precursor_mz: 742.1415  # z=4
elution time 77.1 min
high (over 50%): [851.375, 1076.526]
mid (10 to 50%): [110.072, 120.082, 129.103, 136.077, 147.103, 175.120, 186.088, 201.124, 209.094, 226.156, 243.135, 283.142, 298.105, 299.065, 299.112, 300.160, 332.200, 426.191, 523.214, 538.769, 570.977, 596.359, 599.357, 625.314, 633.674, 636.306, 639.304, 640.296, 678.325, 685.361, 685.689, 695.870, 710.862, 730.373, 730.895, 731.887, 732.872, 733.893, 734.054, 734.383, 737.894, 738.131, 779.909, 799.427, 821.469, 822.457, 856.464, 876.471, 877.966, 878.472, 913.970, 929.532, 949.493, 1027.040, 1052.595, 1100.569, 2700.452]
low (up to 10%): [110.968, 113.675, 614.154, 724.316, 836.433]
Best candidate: QPGQELIFGVADLHAITVPKPDGEMFR, probability 0.90
Modified residues: none
Molecular formula: C134H209N35O39S
Mass error: +6.8 ppm
Share of listed intensity explained: 41%
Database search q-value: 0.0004
Source protein: Tryptophan--tRNA ligase, mitochondrial (MSW1, P04803)
Position in protein: 67-93
Protein's organism: Saccharomyces cerevisiae
Precursor neutral mass: 2964.537 Da
Order not shown by the fragments: Q1-G3, Q4-I7, G9-D12, A15-V18, P19-K20, P21-D22, G23-F26
Annotated peaks:
- y1, 175.120
- y5, 639.304
- y7, 851.375
- y7^2, 426.191
- y9, 1076.526
- y9^2, 538.769
- y13^2, 730.895
- y14^2, 799.427
- y15^3, 570.977
- y19^2, 1027.040
- y20^2, 1100.569
- y20^3, 734.054
- b3, 283.142
- b2-NH3, 209.094
- b5-NH3, 523.214
- b6-NH3, 636.306
- b15-H2O^2, 779.909
- precursor-NH3^4, 737.894
- ADL internal, 300.160
- immonium H, 110.072
- immonium F, 120.082
- y20^3 M+1, 734.383

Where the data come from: Sample origin: Saccharomyces cerevisiae. Sample conditions: material: mitochondria; genotype: wild type; method: Orbitrap Exploris 480, DDA positive mode. Cleavage enzyme: trypsin. Fragmentation was done with HCD.